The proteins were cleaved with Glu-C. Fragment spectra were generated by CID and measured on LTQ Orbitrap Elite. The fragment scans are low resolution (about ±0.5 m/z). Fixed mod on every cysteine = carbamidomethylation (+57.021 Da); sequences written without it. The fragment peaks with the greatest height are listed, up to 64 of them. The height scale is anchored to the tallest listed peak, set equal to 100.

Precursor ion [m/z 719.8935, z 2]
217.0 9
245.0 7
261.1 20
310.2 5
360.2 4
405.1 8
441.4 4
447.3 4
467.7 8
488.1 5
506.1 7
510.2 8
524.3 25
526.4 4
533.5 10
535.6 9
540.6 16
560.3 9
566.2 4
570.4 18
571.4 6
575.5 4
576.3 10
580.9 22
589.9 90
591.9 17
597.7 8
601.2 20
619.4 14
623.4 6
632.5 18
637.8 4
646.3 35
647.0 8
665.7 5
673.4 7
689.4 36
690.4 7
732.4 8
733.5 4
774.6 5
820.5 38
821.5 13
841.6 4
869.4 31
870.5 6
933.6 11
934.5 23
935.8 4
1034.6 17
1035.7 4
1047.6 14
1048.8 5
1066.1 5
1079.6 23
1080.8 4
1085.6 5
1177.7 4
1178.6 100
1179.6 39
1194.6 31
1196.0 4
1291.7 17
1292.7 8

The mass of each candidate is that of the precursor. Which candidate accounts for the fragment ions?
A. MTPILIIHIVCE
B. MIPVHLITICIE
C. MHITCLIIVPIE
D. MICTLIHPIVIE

The answer is MICTLIHPIVIE, option D.

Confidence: 99%
Ions assigned: 217.0 a2; 245.0 b2; 261.1 y2; 360.2 y3; 405.1 b3; 488.1 b4-H2O; 506.1 b4; 570.4 y5; 571.4 y5 M+1; 589.9 b10²⁺; 597.7 y10²⁺; 601.2 b5-H2O; 619.4 b5; 646.3 b11²⁺; 689.4 y6-H2O; 690.4 y6-H2O M+1; 732.4 b6; 733.5 b6 M+1; 820.5 y7; 821.5 y7 M+1; 869.4 b7; 870.5 b7 M+1; 933.6 y8; 1034.6 y9; 1035.7 y9 M+1; 1079.6 b9; 1080.8 b9 M+1; 1178.6 b10; 1179.6 b10 M+1; 1194.6 y10; 1291.7 b11; 1292.7 b11 M+1